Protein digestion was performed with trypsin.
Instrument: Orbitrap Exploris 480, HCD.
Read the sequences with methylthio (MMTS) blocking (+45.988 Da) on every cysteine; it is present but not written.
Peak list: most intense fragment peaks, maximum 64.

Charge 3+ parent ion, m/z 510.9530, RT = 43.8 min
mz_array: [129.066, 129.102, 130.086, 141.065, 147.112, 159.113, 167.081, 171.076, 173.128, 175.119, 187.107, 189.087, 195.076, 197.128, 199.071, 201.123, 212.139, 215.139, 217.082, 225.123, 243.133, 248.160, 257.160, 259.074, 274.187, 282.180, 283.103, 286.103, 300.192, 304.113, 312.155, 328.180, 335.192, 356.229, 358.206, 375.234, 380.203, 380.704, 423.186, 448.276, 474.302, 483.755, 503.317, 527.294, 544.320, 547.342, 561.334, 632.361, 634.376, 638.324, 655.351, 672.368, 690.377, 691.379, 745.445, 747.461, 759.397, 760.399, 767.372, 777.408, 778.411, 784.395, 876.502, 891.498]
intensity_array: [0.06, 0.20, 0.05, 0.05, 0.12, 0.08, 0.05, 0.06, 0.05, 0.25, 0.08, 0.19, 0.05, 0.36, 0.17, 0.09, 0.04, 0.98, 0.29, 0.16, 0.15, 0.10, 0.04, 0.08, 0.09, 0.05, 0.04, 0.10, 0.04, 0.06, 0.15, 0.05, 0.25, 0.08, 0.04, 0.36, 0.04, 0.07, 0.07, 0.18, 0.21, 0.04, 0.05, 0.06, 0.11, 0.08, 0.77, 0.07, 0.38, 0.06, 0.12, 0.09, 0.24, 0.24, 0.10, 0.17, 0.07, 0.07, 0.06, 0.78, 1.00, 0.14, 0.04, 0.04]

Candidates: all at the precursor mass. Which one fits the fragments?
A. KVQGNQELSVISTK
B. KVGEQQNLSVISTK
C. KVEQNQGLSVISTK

It's A: KVQGNQELSVISTK. A count of matched b and y ions gives 13 for A, 8 for B and 8 for C.

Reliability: 0.99
Interpreted peaks:
mz,ion
129.10,y1-H2O
130.09,y1-NH3
147.11,y1
248.16,y2
328.18,b6^2+
335.19,y3
356.23,b3
448.28,y4
483.76,b9-H2O^2+
527.29,b5
547.34,y5
634.38,y6
638.32,b6-NH3
655.35,b6
747.46,y7
767.37,b7-NH3
784.40,b7
876.50,y8
Further peaks fit a co-eluting peptide: ELSESVTVR, charge 2, m/z 510.27; its peaks: y1 175.12, b2 243.13, y2 274.19, y3 375.23, y4 474.30, y5 561.33, y6 690.38, y7 777.41